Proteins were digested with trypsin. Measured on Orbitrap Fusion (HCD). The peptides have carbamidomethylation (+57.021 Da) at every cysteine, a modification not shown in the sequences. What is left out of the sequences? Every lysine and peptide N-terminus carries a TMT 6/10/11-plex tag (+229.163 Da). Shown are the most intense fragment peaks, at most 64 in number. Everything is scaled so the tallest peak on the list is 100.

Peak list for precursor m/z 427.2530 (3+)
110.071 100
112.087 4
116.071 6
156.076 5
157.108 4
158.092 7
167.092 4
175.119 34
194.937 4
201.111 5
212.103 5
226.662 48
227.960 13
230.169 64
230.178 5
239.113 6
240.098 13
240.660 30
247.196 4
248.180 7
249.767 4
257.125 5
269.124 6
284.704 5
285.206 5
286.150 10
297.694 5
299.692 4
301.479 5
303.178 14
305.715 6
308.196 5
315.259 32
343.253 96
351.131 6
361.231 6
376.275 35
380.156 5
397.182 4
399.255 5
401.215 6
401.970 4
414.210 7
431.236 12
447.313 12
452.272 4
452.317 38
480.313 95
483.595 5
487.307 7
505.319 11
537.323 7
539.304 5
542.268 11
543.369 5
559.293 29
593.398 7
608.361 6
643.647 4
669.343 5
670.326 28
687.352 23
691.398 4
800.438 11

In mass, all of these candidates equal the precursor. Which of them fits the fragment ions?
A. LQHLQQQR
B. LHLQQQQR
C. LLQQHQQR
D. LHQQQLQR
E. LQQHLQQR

It is B, LHLQQQQR. Ion matches (b and y): 7 for A, 11 for B, 4 for C, 7 for D and 4 for E.

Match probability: 0.99
Matched peaks: 110.071: Imm-H; 112.087: Imm-R-NH3; 157.108: y1-H2O; 158.092: y1-NH3; 175.119: y1; 230.169: tag ion; 240.660: b2 2+; 257.125: internal QQ; 286.150: y2-NH3; 303.178: y2; 315.259: a1; 343.253: b1; 361.231: b4 2+; 414.210: y3-NH3; 431.236: y3; 452.317: a2; 480.313: b2; 542.268: y4-NH3; 559.293: y4; 593.398: b3; 670.326: y5-NH3; 687.352: y5; 800.438: y6